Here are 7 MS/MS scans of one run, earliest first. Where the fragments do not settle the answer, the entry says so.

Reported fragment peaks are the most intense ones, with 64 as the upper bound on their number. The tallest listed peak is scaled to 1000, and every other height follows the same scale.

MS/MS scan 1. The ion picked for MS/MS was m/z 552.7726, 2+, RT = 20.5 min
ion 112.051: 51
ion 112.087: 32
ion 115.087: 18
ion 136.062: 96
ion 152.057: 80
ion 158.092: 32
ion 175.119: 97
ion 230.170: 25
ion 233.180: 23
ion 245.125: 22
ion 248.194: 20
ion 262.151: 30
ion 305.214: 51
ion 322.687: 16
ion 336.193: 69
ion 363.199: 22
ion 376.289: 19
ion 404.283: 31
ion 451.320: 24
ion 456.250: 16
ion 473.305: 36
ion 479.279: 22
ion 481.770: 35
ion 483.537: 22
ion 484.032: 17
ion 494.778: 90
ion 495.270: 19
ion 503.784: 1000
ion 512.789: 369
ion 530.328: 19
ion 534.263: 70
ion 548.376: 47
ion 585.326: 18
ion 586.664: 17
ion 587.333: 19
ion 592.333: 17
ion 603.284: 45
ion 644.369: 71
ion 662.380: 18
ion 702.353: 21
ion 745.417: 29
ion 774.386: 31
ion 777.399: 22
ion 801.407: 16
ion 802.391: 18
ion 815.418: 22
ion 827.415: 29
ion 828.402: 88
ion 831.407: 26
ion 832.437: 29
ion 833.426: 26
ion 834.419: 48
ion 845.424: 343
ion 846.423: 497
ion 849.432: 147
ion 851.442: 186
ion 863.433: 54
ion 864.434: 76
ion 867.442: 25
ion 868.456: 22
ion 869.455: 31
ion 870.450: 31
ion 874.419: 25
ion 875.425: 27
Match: [TMTpro]-VS[Phospho]GNTSR - 99%
PTMs: a TMTpro tag on the N-terminus and phosphorylation on S2 | Backbone bonds with an ion: 5 of 6 | Precursor neutral mass: 1103.531 Da
Peak labels: [(112.09, "imm(R-NH3)"), (158.09, "y1-NH3"), (175.12, "y1"), (245.13, "y2-NH3"), (262.15, "y2"), (305.21, "intact tag"), (363.20, "y3"), (376.29, "a1"), (404.28, "b1"), (473.31, "b2-H3PO4"), (503.78, "p-H3PO4 2+"), (530.33, "b3-H3PO4"), (534.26, "y5"), (603.28, "y6-H3PO4"), (644.37, "b4-H3PO4"), (745.42, "b5-H3PO4")]

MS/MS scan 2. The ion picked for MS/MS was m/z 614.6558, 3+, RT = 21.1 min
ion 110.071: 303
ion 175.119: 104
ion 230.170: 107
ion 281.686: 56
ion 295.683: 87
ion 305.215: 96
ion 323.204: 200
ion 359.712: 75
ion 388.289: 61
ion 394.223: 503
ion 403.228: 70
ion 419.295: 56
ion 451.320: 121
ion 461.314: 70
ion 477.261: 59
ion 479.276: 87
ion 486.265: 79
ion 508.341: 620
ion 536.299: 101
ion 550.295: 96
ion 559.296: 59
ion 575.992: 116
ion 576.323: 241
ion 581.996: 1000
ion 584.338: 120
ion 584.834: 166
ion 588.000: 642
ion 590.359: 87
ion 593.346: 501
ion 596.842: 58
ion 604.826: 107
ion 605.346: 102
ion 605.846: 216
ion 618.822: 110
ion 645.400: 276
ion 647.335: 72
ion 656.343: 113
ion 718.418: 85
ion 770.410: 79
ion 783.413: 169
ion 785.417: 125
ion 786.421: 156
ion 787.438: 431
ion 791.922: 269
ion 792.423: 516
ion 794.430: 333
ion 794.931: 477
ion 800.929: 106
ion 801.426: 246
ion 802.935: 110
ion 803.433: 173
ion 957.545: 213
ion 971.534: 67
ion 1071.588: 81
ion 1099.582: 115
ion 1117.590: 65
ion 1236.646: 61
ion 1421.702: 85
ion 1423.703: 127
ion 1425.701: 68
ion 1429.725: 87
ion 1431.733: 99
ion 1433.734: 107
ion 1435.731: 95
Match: [TMTpro]-REQS[Phospho]PSQHGK[TMTpro] - 99%
PTMs: a TMTpro tag on the N-terminus, phosphorylation on S4 and a TMTpro tag on K10 | Backbone bonds with an ion: 7 of 9 | Precursor neutral mass: 1840.946 Da
Peak labels: [(110.07, "imm(H)"), (295.68, "b2 2+"), (305.22, "intact tag"), (323.20, "y3 2+"), (359.71, "b3 2+"), (394.22, "b4-H3PO4 2+"), (451.32, "y1"), (461.31, "b1"), (479.28, "y6 2+"), (486.27, "b6-H3PO4 2+"), (508.34, "y2"), (550.30, "b7-H3PO4 2+"), (582.00, "p-H3PO4 3+"), (590.36, "b2"), (618.82, "b8-H3PO4 2+"), (645.40, "y3"), (647.34, "b9-H3PO4 2+"), (718.42, "b3"), (787.44, "b4-H3PO4"), (957.55, "y6"), (1099.58, "b7-H3PO4"), (1236.65, "b8-H3PO4")]

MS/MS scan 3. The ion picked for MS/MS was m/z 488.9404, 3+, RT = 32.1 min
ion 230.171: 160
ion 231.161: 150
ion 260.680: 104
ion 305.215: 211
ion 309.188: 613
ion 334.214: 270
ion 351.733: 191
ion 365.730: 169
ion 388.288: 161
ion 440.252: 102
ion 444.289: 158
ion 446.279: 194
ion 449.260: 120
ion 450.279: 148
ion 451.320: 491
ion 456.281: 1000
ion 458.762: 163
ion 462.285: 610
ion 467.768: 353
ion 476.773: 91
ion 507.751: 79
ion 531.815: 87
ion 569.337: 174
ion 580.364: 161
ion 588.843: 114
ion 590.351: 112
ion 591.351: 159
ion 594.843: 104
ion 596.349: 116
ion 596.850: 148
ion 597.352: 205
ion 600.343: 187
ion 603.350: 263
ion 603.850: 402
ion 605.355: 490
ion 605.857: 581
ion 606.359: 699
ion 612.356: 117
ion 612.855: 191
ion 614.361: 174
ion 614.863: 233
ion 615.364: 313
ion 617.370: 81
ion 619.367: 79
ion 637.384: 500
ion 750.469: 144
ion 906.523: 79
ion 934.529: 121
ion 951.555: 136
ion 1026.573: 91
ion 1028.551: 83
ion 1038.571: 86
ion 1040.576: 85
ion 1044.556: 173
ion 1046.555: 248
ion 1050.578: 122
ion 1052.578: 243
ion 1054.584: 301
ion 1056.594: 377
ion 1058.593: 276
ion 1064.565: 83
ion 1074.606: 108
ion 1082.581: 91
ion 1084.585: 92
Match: [TMTpro]-RSS[Phospho]LGEK[TMTpro] - 85%; [TMTpro]-RS[Phospho]SLGEK[TMTpro] - 15%
These differ only in where the modification sits.
PTMs: a TMTpro tag on the N-terminus, phosphorylation on S3 and a TMTpro tag on K7 | Backbone bonds with an ion: 5 of 6 | Precursor neutral mass: 1463.799 Da
Peak labels (first sequence): [(231.16, "b1 2+"), (305.22, "intact tag"), (309.19, "b3-H3PO4 2+"), (365.73, "b4-H3PO4 2+"), (451.32, "y1"), (456.28, "p-H3PO4 3+"), (458.76, "b6-H3PO4 2+"), (507.75, "b6 2+"), (580.36, "y2"), (617.37, "b3-H3PO4"), (637.38, "y3"), (750.47, "y4"), (906.52, "y6-H3PO4")]

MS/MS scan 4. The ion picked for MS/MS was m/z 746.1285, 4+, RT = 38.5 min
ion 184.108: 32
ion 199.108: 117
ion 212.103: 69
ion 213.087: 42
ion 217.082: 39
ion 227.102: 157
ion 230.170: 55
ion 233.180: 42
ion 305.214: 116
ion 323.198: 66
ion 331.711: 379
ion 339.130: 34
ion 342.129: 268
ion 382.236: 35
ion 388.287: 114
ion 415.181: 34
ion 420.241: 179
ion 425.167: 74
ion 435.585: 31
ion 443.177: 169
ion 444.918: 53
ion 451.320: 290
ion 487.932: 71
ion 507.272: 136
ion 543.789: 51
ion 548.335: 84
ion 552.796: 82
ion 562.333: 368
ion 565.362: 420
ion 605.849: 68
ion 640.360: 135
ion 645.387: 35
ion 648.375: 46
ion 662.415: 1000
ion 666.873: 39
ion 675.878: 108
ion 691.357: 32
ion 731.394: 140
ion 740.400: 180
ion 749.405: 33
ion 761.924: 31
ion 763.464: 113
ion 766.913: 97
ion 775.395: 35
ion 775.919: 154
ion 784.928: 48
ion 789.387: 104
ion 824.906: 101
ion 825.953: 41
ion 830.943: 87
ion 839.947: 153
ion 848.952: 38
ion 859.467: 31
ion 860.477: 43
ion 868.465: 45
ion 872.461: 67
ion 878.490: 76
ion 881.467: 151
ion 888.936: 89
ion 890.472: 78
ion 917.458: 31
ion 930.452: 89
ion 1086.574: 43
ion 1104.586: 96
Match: [TMTpro]-DSPSK[TMTpro]SS[Phospho]AEAQTPEDTPNK[TMTpro] - 90%; [TMTpro]-DSPSK[TMTpro]S[Phospho]SAEAQTPEDTPNK[TMTpro] - 10%
These differ only in where the modification sits.
PTMs: a TMTpro tag on the N-terminus, a TMTpro tag on K5, phosphorylation on S7 and a TMTpro tag on K19 | Backbone bonds with an ion: 14 of 18 | Precursor neutral mass: 2980.485 Da
Peak labels (first sequence): [(184.11, "int PN-CO"), (199.11, "int TP"), (212.10, "int PN"), (217.08, "int DT"), (227.10, "int PE"), (305.21, "intact tag"), (323.20, "y3-NH3 2+"), (331.71, "y3 2+"), (342.13, "int PED"), (382.24, "y4 2+"), (420.24, "b1"), (443.18, "int TPED"), (451.32, "y1"), (507.27, "b2"), (543.79, "y7-H2O 2+"), (548.34, "y2-NH3"), (552.80, "y7 2+"), (562.33, "b5 2+"), (565.36, "y2"), (605.85, "b6 2+"), (640.36, "b7-H3PO4 2+"), (645.39, "y3-NH3"), (662.42, "y3"), (675.88, "b8-H3PO4 2+"), (691.36, "b4"), (740.40, "b9-H3PO4 2+"), (763.46, "y4"), (775.92, "b10-H3PO4 2+"), (789.39, "b9 2+"), (824.91, "b10 2+"), (839.95, "b11-H3PO4 2+"), (860.48, "y5-H2O"), (878.49, "y5"), (888.94, "b11 2+"), (890.47, "b12-H3PO4 2+"), (930.45, "b12-H2O 2+"), (1086.57, "y7-H2O"), (1104.59, "y7")]

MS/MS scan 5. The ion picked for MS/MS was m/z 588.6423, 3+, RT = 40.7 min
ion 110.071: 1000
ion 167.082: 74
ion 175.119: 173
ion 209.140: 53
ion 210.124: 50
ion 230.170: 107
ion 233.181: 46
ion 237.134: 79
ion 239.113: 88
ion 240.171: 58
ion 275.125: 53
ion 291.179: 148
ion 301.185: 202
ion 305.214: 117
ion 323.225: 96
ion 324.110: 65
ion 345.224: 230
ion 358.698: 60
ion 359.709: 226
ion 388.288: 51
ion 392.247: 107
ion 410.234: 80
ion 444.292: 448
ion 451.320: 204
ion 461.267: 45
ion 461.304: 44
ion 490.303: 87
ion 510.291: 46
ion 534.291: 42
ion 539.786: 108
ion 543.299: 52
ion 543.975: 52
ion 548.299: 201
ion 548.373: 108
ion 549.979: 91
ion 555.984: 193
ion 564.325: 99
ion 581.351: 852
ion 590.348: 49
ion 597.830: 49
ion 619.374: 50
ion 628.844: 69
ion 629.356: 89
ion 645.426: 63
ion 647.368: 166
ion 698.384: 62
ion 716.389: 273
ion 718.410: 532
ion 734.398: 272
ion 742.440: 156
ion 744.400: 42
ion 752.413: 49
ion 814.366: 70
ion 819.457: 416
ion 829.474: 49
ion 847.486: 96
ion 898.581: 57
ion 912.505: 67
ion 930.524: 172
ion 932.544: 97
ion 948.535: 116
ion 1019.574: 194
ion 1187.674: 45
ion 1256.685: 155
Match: [TMTpro]-SS[Phospho]SVSLTHHVGLR - 65%; [TMTpro]-SSS[Phospho]VSLTHHVGLR - 30%
These differ only in where the modification sits.
Precursor neutral mass: 1762.905 Da
Peak labels (first sequence): [(110.07, "imm(H)"), (175.12, "y1"), (209.14, "int HV-CO"), (237.13, "int HV"), (239.11, "int TH"), (275.13, "int HH"), (291.18, "y5 2+"), (305.21, "intact tag"), (345.22, "y3"), (359.71, "y6 2+"), (392.25, "b1"), (410.23, "y7 2+"), (444.29, "y4"), (461.27, "b2-H3PO4"), (510.29, "y9 2+"), (543.30, "b8-H3PO4 2+"), (548.30, "b3-H3PO4"), (555.98, "p-H3PO4 3+"), (564.33, "y5-NH3"), (581.35, "y5"), (647.37, "b4-H3PO4"), (718.41, "y6"), (734.40, "b5-H3PO4"), (814.37, "b5-H2O"), (819.46, "y7"), (847.49, "b6-H3PO4"), (932.54, "y8"), (948.54, "b7-H3PO4"), (1019.57, "y9"), (1187.67, "y11-H2O")]

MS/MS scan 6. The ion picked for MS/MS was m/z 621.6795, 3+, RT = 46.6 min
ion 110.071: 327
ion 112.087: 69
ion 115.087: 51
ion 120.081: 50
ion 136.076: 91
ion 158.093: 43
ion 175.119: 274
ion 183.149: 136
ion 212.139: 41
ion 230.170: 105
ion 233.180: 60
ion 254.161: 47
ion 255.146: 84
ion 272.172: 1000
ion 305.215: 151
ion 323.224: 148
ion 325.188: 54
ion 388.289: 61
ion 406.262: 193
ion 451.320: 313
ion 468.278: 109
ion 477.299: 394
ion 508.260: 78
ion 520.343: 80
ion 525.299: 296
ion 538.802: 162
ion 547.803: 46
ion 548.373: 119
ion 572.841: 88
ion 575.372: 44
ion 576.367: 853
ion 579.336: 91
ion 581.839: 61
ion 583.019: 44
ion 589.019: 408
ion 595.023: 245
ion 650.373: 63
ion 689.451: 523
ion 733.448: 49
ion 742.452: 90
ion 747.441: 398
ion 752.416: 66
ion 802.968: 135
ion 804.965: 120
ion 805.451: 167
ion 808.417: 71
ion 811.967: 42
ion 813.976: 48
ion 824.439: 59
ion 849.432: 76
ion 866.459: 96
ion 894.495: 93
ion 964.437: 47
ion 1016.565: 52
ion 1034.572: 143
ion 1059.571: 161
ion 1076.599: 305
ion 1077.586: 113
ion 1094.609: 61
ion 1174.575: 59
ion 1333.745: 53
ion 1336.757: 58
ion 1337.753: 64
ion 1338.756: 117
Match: [TMTpro]-TAVIPINGSPRT[Phospho]PR - 90%; [TMTpro]-TAVIPINGS[Phospho]PRTPR - 10%
These differ only in where the modification sits.
PTMs: a TMTpro tag on the N-terminus and phosphorylation on T12 | Backbone bonds with an ion: 7 of 13 | Precursor neutral mass: 1862.017 Da
Peak labels (first sequence): [(112.09, "imm(R-NH3)"), (158.09, "y1-NH3"), (175.12, "y1"), (254.16, "y2-H2O"), (255.15, "y2-NH3"), (272.17, "y2"), (305.22, "intact tag"), (325.19, "int PIN"), (406.26, "b1"), (477.30, "b2"), (538.80, "y10-H3PO4 2+"), (548.37, "a3"), (576.37, "b3"), (589.02, "p-H3PO4 3+"), (689.45, "b4"), (747.44, "b12-H3PO4 2+"), (752.42, "y7-H3PO4"), (866.46, "y8-H3PO4"), (964.44, "y8"), (1076.60, "y10-H3PO4"), (1174.58, "y10")]

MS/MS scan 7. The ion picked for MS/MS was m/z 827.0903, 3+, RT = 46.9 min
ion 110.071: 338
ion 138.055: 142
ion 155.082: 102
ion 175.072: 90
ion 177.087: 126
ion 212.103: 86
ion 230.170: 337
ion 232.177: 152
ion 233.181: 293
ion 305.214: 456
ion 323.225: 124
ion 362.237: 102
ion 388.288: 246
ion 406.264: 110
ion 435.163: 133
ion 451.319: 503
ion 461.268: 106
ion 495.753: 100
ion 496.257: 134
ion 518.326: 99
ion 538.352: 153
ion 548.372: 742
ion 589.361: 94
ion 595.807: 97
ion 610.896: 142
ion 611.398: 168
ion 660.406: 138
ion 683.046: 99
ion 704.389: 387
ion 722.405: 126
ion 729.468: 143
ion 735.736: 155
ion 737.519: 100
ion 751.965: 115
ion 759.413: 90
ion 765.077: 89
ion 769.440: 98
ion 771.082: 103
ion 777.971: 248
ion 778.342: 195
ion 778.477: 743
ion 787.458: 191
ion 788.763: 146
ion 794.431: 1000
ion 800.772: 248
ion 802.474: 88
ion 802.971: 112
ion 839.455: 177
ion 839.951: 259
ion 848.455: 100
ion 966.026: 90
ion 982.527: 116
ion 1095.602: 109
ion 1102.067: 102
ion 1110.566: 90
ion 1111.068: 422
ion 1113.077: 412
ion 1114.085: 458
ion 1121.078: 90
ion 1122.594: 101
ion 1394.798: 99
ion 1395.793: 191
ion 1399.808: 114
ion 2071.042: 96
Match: [TMTpro]-GGVADS[Phospho]RELK[TMTpro]PMASGASSA - 90%
PTMs: a TMTpro tag on the N-terminus, phosphorylation on S6 and a TMTpro tag on K10 | Backbone bonds with an ion: 6 of 18 | Precursor neutral mass: 2478.249 Da
Peak labels: [(177.09, "y2"), (305.21, "intact tag"), (362.24, "b1"), (518.33, "b3"), (589.36, "b4"), (704.39, "b5"), (778.34, "y9"), (794.43, "p-H3PO4 3+"), (802.47, "b10-H3PO4 2+"), (802.97, "b10-H3PO4 2+ isotope"), (839.46, "y14-H3PO4 2+"), (839.95, "y14-H3PO4 2+ isotope"), (2071.04, "b14-NH3")]

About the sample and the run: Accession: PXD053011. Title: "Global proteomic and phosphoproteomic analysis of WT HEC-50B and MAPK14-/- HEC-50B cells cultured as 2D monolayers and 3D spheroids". Source organism: Homo sapiens. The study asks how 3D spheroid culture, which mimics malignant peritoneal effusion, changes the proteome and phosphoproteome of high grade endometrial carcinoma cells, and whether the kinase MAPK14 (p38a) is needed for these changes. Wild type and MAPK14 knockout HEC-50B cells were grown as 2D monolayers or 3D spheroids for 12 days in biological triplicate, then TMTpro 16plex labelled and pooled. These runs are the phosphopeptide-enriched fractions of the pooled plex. Sample conditions: strain: HEC-50B; material: cells; time: 12 days culture; extract: phosphopeptides (Fe-NTA enrichment); mixed conditions: wild type and MAPK14 knockout, 2D monolayer and 3D spheroid; fraction: 1. Cleavage enzyme: trypsin. These are HCD spectra acquired on Orbitrap Exploris 480.